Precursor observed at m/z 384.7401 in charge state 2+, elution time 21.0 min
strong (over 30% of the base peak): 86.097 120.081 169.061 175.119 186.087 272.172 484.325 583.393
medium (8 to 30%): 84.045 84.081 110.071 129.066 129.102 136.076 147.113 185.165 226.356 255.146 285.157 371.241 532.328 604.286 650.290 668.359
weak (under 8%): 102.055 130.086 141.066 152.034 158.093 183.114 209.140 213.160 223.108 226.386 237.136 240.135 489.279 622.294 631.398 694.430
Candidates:
- GQVLVPR: 0.99
PTMs: none | Monoisotopic mass: 767.4654 Da | Mass error: +0.4 ppm | Share of listed intensity explained: 57% | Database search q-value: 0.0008 | Protein: Neurobeachin-like protein 2 (NBEAL2, Q6ZNJ1) | Position in protein: 100-106 | Measured neutral mass: 767.466 Da
Peaks accounted for:
| m/z | ion |
|---|---|
| 84.045 | Imm-Q-NH3 |
| 86.097 | Imm-L/I |
| 158.093 | a2 |
| 169.061 | b2-NH3 |
| 175.119 | y1 |
| 185.165 | internal-VL-CO |
| 186.087 | b2 |
| 213.160 | internal-VL |
| 255.146 | y2-NH3 |
| 272.172 | y2 |
| 285.157 | b3 |
| 371.241 | y3 |
| 484.325 | y4 |
| 583.393 | y5 |
| 694.430 | y6-NH3 |

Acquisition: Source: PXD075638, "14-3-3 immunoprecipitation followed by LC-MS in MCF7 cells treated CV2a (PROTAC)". The sample material stems from Homo sapiens. Sample details: strain: MCF7; material: cells; extract: pan-14-3-3 immunoprecipitation. Peptides were generated by digestion with trypsin. Instrument = Orbitrap Exploris 480; fragmentation = HCD.